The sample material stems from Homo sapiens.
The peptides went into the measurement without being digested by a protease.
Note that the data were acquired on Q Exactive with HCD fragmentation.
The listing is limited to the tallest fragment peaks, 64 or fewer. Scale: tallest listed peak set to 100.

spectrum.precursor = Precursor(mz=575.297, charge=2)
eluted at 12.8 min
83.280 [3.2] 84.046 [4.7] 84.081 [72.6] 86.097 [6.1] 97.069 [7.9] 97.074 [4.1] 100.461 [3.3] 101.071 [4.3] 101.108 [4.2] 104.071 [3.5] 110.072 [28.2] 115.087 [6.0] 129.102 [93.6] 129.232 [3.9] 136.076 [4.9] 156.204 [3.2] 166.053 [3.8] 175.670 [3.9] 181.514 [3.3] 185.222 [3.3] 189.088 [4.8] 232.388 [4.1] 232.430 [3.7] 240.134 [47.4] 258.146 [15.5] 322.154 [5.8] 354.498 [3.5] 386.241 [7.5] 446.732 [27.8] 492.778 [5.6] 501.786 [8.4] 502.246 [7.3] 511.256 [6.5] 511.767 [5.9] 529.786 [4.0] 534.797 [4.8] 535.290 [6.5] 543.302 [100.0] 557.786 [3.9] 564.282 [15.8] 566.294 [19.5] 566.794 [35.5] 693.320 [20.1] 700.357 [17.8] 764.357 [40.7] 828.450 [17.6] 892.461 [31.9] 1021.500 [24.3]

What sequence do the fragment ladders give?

Precursor neutral mass is 1148.579 Da (m/z 575.297, charge state 2+).

y ladder, starting at 19.018 for water plus a proton, read from the C-terminus:
y1 166.053: +147.035 = M(+15.99)
y2 322.154: +156.101 = R
y4 564.282: +242.128 = a gap that may be E + L/I, or K + N (this step gives no order)
y5 693.320: +129.038 = E
y6 764.357: +71.037 = A
y7 892.461: +128.104 = K
y8 1021.500: +129.039 = E
Last y ion to whole peptide (MH+): 128.09 = K

Here is the b series, read from the N-terminus and starting from a proton (1.007):
b2 258.146: +257.139 = a gap that may be E + K, or R + T (this step gives no order)
b3 386.241: +128.095 = K
b? 828.450: +442.209 = unidentified residues
What remains between the final b ion and the whole peptide (MH+, less water)? 303.13 = a gap that may be M(+15.99) + R (this step gives no order)

Combined: KEKAE[gap 242.128]RM[+15.9949]. These steps give only the mass of each gap.

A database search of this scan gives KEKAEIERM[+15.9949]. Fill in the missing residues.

242.128 = IE (calculated 242.127)
Peptide mass: 1148.586 Da (calculated).

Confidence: strong
Matched peaks:
543.302	parent-CH4SO²⁺
84.081	imm(K-NH3)
240.134	b2-H2O
764.357	y6
566.794	parent-NH3²⁺
892.461	y7
446.732	y7²⁺
1021.500	y8
693.320	y5
566.294	parent-H2O²⁺
828.450	b7
564.282	y4
258.146	b2
386.241	b3
502.246	y8-H2O²⁺
511.256	y8²⁺
86.097	imm(L/I)
322.154	y2
492.778	b8²⁺
84.046	imm(E-H2O)
101.108	a1
166.053	y1